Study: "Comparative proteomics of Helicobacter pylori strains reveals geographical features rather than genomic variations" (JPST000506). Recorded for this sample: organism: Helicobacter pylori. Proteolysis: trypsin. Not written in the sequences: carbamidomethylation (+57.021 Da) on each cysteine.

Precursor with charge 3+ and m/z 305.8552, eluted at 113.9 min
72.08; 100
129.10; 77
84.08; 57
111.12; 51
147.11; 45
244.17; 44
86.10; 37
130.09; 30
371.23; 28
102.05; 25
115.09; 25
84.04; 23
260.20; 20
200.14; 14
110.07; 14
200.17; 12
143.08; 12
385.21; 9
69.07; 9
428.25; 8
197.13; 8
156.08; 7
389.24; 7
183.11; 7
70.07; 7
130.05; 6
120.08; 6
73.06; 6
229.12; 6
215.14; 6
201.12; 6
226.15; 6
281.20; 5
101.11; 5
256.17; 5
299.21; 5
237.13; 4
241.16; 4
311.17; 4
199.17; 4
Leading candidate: AKVEVELK 0.99
Formula: C41H74N10O13
Calculated monoisotopic mass: 914.5437 Da
Cleavages seen: 6 of 7
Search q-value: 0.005
Neutral mass: 914.544 Da
Order not shown by the fragments: A1-K2
Identified fragments:
72.08; 100 imm(V)
129.10; 77 y1-18
84.08; 57 imm(K-17)
111.12; 51 ?
147.11; 45 y1
244.17; 44 ?
86.10; 37 imm(L/I)
130.09; 30 y1-17
371.23; 28 y3-18
102.05; 25 imm(E)
115.09; 25 ?
84.04; 23 imm(E-18)
260.20; 20 y2
200.14; 14 b2
110.07; 14 ?
200.17; 12 ?
143.08; 12 ?
385.21; 9 ?
69.07; 9 ?
428.25; 8 b4
197.13; 8 ?
156.08; 7 ?
389.24; 7 y3
183.11; 7 b2-17
70.07; 7 ?
130.05; 6 ?
120.08; 6 ?
73.06; 6 ?
229.12; 6 VE internal
215.14; 6 ?
201.12; 6 VE-28 internal
226.15; 6 ?
281.20; 5 b3-18
101.11; 5 imm(K)
256.17; 5 ?
299.21; 5 b3
237.13; 4 ?
241.16; 4 ?
311.17; 4 ?
199.17; 4 ?